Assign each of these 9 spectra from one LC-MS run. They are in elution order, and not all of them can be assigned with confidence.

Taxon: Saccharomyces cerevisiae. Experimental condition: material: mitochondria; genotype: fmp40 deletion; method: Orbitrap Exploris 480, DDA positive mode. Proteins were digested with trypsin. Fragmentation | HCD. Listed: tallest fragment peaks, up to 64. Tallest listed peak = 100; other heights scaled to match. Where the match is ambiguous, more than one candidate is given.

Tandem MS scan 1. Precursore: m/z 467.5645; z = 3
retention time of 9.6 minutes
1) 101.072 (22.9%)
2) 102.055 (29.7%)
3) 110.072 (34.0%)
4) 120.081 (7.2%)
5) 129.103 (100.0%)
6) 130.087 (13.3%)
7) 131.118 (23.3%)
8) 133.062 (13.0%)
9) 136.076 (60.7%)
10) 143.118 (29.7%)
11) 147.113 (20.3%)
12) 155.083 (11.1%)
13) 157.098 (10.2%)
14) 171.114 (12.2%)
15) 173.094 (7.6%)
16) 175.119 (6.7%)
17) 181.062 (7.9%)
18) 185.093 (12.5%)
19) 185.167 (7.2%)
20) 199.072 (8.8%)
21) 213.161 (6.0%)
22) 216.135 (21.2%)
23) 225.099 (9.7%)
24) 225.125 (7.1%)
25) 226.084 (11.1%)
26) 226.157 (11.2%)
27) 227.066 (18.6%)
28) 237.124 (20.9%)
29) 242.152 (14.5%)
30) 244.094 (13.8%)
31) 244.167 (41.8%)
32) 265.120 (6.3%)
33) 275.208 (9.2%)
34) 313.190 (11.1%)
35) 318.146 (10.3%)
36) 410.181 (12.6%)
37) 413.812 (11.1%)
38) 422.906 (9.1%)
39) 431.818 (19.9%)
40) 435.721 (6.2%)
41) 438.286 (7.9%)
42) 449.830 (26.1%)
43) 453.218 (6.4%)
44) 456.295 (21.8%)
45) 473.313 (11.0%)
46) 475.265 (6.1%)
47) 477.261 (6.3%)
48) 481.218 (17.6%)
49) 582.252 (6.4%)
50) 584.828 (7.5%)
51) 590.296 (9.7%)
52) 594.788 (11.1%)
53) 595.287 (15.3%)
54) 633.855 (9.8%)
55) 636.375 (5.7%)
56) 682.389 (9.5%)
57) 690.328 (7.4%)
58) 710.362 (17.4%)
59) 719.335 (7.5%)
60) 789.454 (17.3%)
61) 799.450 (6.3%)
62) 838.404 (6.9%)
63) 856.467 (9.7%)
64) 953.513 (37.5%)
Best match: GLTYQEAM[Oxidation]ESKK [90%]
Mass error: +4.5 ppm
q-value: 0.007
Annotation:
129.103	y1-H2O
136.076	imm. Y
244.167	a3
102.055	imm. E
143.118	a2
101.072	imm. Q
147.113	y1
130.087	y1-NH3
171.114	b2
275.208	y2
838.404	y7
Probable second peptide in the scan: RVISPEEDAQTR, 3+, precursor 467.58. Ions: y1 175.119, b4 456.295, y4 475.265, b6 682.389, y6 719.335

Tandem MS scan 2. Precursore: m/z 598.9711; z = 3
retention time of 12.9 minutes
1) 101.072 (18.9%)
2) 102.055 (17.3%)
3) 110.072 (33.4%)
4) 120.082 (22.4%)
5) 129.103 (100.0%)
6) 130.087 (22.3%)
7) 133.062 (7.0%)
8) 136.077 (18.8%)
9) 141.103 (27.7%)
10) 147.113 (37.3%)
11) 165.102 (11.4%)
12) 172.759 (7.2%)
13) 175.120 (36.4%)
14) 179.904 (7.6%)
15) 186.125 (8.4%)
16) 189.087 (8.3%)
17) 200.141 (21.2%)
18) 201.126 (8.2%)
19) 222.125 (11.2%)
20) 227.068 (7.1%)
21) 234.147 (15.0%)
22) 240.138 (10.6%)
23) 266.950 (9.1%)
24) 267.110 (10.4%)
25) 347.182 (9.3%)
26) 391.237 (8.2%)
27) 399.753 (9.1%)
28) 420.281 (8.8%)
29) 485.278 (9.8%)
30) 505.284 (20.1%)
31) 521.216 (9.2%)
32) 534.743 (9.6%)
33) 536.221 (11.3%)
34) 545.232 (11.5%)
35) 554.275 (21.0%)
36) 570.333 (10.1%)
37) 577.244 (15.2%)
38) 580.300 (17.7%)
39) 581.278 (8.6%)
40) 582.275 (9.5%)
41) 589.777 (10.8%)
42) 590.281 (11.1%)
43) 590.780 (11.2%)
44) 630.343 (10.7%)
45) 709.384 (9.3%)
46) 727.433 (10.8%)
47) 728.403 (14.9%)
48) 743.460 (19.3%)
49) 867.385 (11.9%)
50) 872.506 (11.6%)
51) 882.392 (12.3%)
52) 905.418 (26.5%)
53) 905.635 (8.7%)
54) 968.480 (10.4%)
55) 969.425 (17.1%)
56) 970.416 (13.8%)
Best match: KQLDKNVSDAM[Oxidation]DSLSK [90%]
Mass error: +4.8 ppm
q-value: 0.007
Annotation:
129.103	y1-H2O
147.113	y1
120.082	b2-H2O++
130.087	y1-NH3
101.072	imm. Q
969.425	y9
234.147	y2
882.392	y8
240.138	b2-NH3
485.278	b4
534.743	y10++

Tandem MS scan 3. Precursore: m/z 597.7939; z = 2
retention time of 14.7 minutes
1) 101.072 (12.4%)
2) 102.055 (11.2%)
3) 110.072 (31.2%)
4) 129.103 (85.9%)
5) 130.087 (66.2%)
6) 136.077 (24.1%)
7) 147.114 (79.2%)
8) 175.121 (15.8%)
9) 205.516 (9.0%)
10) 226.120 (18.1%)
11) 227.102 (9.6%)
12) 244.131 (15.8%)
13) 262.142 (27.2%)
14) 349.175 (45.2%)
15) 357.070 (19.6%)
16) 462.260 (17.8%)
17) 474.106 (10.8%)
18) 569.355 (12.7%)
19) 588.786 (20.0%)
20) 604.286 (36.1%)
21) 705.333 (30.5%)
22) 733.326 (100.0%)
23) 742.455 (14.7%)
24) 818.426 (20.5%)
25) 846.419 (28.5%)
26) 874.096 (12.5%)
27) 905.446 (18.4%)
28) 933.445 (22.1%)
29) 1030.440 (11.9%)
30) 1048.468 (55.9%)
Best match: ARDFNELSDK [99%]
Mass error: +4.7 ppm
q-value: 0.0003
Annotation:
733.326	b6
129.103	y1-H2O
147.114	y1
130.087	y1-NH3
1048.468	b9
349.175	y3
604.286	b5
705.333	y6
846.419	b7
262.142	y2
933.445	b8
588.786	prec-H2O++
905.446	a8
462.260	y4
244.131	y2-H2O
1030.440	b9-H2O
102.055	imm. E

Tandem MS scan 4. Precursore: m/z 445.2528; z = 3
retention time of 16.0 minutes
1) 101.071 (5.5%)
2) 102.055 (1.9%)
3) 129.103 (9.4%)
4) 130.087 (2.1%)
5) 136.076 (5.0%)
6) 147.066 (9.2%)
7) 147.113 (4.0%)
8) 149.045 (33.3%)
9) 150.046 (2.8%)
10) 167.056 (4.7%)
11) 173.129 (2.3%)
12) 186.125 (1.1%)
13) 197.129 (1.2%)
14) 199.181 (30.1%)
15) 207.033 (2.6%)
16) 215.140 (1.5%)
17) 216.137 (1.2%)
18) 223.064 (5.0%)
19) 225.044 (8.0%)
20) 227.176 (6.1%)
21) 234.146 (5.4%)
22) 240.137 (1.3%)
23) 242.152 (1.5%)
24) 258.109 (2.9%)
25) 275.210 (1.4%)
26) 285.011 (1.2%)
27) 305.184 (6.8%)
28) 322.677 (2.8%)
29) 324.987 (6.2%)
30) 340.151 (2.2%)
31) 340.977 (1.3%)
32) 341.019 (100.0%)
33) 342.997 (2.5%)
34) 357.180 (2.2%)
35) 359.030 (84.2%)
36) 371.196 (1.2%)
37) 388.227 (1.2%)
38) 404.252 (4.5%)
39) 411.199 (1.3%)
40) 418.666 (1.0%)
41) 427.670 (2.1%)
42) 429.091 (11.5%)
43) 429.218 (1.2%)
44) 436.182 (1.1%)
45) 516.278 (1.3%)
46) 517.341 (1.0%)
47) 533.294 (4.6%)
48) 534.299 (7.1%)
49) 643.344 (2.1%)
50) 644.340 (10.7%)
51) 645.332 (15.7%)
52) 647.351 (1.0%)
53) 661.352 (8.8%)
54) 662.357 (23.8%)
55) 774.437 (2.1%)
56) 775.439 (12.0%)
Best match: GKEIPYELEKK [90%]
Mass error: +5.7 ppm
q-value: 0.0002
Annotation:
129.103	y1-H2O
136.076	imm. Y
404.252	y3
147.113	y1
130.087	y1-NH3
102.055	imm. E
275.210	y2
186.125	b2
517.341	y4

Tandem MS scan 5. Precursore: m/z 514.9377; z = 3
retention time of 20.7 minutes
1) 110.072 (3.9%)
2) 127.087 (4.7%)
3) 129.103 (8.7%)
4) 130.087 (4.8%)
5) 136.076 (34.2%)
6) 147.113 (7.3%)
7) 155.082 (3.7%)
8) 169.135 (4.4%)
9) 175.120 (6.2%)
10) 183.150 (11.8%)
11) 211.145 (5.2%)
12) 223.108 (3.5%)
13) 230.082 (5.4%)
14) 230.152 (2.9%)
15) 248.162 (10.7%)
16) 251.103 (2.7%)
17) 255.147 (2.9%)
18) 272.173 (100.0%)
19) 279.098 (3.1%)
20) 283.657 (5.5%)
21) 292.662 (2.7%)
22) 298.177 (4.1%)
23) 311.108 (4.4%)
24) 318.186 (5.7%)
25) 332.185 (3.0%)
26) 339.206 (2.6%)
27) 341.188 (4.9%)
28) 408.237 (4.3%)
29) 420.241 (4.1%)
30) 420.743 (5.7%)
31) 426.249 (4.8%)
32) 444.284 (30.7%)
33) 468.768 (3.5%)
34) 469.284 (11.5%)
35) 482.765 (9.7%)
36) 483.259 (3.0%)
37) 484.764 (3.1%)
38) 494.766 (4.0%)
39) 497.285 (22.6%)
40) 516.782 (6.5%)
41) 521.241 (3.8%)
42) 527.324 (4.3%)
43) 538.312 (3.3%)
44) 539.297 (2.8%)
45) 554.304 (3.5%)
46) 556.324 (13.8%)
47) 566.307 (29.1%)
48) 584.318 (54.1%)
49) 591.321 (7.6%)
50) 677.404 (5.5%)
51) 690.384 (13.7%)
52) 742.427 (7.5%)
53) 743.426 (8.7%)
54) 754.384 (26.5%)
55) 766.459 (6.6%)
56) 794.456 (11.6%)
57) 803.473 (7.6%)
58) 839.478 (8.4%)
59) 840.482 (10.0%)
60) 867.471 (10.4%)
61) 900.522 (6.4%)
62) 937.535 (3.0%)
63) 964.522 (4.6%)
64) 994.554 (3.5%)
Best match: YDGTLGPPPVENKR [90%]
Mass error: +4.8 ppm
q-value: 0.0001
Annotation:
136.076	imm. Y
497.285	y9++
690.384	y13++
839.478	y7
742.427	y6
175.120	y1
420.241	y7++
468.768	y8++
279.098	b2
251.103	a2

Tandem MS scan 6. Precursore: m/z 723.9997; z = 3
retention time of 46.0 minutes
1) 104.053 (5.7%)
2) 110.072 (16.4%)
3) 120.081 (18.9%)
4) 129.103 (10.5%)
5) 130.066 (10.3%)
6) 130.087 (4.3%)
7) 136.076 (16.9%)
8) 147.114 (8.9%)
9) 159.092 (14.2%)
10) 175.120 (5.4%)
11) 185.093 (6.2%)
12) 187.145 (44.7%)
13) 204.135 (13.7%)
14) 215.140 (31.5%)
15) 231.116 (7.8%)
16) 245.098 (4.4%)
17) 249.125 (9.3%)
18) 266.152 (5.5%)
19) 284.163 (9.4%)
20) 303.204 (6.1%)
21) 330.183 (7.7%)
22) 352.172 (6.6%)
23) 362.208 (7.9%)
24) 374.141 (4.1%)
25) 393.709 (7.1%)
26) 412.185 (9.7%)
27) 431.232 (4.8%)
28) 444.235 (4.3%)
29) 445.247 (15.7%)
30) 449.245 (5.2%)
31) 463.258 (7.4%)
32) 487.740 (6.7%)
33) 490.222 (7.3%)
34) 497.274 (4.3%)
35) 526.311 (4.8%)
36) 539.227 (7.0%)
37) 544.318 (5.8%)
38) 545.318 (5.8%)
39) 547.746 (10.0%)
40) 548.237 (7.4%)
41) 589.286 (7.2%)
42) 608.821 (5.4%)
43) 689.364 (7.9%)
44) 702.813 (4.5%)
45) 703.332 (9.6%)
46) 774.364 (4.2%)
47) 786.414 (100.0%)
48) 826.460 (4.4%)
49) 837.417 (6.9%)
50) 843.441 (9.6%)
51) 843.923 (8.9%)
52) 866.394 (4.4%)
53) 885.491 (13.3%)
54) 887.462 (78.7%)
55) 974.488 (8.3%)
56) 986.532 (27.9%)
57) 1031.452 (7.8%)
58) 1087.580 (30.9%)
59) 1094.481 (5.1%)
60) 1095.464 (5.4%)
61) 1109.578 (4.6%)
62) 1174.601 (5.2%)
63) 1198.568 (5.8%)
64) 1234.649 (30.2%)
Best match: LQPENAIPM[Oxidation]EPWNGEADDK [60%]; or something unlisted [40%]
Annotation:
159.092	imm. W
129.103	y1-H2O
147.114	y1
1031.452	y9
104.053	imm. M
130.087	y1-NH3

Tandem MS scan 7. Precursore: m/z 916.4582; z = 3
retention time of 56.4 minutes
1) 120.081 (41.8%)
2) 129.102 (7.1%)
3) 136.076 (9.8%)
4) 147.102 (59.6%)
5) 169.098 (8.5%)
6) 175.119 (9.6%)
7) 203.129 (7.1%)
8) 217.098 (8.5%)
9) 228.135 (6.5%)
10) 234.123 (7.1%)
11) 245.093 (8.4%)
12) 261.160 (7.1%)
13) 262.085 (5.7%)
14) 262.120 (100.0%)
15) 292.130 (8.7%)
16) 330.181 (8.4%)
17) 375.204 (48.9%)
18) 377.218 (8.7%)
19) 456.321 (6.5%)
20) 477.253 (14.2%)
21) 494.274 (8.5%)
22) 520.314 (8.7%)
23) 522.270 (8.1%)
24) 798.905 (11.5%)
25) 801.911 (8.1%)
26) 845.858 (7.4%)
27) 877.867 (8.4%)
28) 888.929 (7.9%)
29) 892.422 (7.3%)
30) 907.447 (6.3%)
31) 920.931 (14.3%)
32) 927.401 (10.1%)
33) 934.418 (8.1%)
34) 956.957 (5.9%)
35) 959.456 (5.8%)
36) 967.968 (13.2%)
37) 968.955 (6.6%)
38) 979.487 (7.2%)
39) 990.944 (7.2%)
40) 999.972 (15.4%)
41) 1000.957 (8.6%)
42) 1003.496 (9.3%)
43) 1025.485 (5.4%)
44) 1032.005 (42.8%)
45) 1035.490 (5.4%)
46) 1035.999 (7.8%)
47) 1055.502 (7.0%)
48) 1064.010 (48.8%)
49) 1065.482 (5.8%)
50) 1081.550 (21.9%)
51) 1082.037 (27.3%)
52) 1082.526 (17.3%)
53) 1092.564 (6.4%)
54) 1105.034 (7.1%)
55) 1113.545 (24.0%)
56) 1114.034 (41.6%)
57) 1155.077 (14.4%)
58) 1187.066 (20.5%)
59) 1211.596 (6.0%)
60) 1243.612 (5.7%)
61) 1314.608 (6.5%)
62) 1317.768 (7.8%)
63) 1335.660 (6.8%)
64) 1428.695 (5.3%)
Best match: FNLFVGASAGPEENRWAEHDM[Oxidation]IIK [90%]
Mass error: +12.9 ppm
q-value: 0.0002
Annotation:
262.120	b2
375.204	b3
1064.010	y19++
1032.005	y19-CH4SO++
120.081	imm. F
1113.545	y20++
1187.066	y21++
999.972	y17++
1155.077	y21-CH4SO++
920.931	y15++
967.968	y17-CH4SO++
1003.496	y18-CH4SO++
520.314	y4
494.274	a4
245.093	b2-NH3
522.270	b4
1035.999	y18++ 13C
892.422	y14++
234.123	a2
129.102	y1-H2O
1105.034	y20-NH3++
261.160	LF internal
1055.502	y19-NH3++
228.135	NL internal
456.321	y4-CH4SO
1243.612	y22++
1035.490	y18++
1428.695	y11

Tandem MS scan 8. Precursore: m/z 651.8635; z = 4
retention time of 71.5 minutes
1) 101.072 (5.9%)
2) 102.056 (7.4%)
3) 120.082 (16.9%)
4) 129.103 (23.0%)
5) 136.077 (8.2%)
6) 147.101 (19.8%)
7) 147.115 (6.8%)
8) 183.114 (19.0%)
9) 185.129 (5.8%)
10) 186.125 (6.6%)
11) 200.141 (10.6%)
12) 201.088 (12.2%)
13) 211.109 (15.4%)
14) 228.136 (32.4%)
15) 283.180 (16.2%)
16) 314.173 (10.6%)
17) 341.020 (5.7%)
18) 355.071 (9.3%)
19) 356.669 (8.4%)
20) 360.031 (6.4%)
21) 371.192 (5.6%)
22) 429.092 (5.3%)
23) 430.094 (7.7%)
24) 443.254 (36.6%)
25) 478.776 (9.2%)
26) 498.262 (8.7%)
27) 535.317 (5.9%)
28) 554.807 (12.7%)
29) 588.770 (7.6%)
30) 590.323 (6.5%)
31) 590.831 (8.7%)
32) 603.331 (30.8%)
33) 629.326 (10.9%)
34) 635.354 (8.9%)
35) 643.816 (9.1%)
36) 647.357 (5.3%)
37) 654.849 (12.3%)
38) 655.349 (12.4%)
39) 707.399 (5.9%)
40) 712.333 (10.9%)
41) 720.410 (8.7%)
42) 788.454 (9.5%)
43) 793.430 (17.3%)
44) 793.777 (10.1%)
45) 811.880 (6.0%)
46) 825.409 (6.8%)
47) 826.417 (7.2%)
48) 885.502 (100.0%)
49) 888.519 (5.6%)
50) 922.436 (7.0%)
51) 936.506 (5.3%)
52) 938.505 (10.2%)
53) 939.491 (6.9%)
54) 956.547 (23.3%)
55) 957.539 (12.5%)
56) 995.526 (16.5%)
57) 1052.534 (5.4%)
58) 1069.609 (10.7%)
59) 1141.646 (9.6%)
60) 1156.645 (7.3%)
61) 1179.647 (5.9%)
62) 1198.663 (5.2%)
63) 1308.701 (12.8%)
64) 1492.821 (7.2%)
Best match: INPDDRIDILGLAELAPGKPVTMR [90%]
Mass error: +5.5 ppm
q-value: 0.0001
Annotation:
885.502	y8
443.254	y8++
228.136	b2
603.331	y5
956.547	y9
283.180	PGK internal
211.109	b2-NH3
201.088	AE internal
712.333	PDDRID internal
1069.609	y10
200.141	a2
314.173	LAE internal
1141.646	b22-NH3++
788.454	y7
478.776	y9++
635.354	y12++
590.831	y11-H2O++
720.410	y14++
102.056	imm. E
922.436	b8-NH3
186.125	GK internal
535.317	y10++
185.129	LA internal
371.192	GLAE internal
1052.534	b9
647.357	prec-H2O++++
1198.663	y11

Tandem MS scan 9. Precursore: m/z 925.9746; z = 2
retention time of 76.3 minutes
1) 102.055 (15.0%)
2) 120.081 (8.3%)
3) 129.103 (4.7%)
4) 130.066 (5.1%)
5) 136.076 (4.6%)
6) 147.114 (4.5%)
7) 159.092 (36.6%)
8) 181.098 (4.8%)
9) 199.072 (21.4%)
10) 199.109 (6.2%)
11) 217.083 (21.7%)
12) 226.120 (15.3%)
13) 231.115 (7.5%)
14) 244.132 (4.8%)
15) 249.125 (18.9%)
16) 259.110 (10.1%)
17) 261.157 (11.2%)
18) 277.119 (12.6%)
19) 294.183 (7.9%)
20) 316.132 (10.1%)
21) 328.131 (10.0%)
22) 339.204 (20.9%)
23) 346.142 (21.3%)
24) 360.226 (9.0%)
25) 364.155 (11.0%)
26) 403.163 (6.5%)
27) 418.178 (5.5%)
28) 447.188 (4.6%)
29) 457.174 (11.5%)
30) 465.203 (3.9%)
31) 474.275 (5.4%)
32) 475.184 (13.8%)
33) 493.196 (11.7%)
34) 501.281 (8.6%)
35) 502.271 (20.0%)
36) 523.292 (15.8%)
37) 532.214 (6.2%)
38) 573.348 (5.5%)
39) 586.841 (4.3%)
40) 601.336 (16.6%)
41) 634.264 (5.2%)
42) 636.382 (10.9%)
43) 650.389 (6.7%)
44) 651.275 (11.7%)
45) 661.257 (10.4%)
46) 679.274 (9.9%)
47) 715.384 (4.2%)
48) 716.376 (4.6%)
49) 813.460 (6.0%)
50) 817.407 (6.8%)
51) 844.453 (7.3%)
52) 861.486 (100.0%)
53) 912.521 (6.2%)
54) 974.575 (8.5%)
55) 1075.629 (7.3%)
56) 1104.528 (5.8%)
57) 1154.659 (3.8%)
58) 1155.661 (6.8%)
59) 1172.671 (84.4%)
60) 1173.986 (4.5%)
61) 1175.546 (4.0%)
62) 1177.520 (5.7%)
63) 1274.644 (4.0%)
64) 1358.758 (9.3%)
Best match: EFSEWPTIPQLYVNK [99%]
Mass error: +5.2 ppm
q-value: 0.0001
Annotation:
861.486	y7
1172.671	y10
159.092	imm. W
217.083	SE internal
199.072	SE-H2O internal
346.142	b3-H2O
339.204	IPQ internal
502.271	PQLY internal
249.125	a2
601.336	PQLYV internal
523.292	y4
226.120	PQ internal
102.055	a1
475.184	b4-H2O
277.119	b2
493.196	b4
261.157	y2
364.155	b3
636.382	y5
661.257	b5-H2O
259.110	b2-H2O
316.132	EW internal
679.274	b5
1358.758	y11
360.226	y3
974.575	y8
120.081	imm. F
844.453	y7-NH3
1075.629	y9
1155.661	y10-NH3
650.389	PTIPQL internal
403.163	SEW internal
199.109	PT internal
181.098	PT-H2O internal
244.132	y2-NH3
129.103	y1-H2O
136.076	imm. Y
147.114	y1
586.841	y10++
715.384	PQLYVN internal
465.203	a4
1154.659	y10-H2O